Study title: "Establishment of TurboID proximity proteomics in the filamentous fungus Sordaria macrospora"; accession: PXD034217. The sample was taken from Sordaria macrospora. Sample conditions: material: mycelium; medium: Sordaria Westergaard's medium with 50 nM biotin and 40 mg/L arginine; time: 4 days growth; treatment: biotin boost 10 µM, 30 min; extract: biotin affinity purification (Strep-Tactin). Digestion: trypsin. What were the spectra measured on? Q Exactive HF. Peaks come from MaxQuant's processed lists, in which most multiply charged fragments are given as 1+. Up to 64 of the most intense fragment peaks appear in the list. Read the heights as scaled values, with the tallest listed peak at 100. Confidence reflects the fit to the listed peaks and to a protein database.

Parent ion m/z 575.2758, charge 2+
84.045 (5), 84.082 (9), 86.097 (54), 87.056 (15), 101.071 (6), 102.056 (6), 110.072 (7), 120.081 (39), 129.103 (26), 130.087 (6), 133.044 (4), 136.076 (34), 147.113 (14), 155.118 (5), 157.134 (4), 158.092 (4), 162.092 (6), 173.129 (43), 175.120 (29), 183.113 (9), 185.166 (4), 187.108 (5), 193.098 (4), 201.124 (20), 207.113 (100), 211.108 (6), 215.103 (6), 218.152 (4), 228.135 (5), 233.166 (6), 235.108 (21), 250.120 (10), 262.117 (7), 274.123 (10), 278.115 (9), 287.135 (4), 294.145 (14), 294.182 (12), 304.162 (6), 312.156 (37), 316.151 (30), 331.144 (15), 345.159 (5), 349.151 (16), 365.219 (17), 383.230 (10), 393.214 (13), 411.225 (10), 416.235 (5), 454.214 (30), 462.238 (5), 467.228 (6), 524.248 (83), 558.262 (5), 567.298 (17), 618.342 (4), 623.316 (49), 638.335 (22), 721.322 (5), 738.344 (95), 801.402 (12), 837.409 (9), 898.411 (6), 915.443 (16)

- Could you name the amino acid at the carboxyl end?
  Lysine (K)

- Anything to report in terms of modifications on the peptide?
  The answer is yes: carbamidomethylation on C7.

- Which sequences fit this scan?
  SFNYAIC(+57.02)FK
Est. probability: 0.99
Also possible: none in contention

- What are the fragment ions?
  147.113 -> y1 | 294.182 -> y2 | 454.214 -> y3 | 567.298 -> y4 | 638.335 -> y5 | 801.402 -> y6 | 915.443 -> y7 | 235.108 -> b2 | 349.151 -> b3 | 129.103 -> y1-18 | 130.087 -> y1-17 | 898.411 -> y7-17 | 331.144 -> b3-18 | 207.113 -> a2 | 345.159 -> internal AIC(+57.02) | 462.238 -> internal NYAI | 84.082 -> imm. K-17 | 86.097 -> imm. L/I | 87.056 -> imm. N | 120.081 -> imm. F | 133.044 -> imm. C(cam) | 136.076 -> imm. Y

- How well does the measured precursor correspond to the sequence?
  The calculated m/z is 575.2735, so the error is +4.0 ppm.

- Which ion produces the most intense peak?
  m/z 207.113 is labelled a2, which refers to the first 2 residues (SF), charge 1+, minus CO.

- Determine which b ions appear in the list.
  b2 and b3.

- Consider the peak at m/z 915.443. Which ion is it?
  For m/z 915.443, the assignment is y7: the last 7 residues (NYAICFK), charge 1+.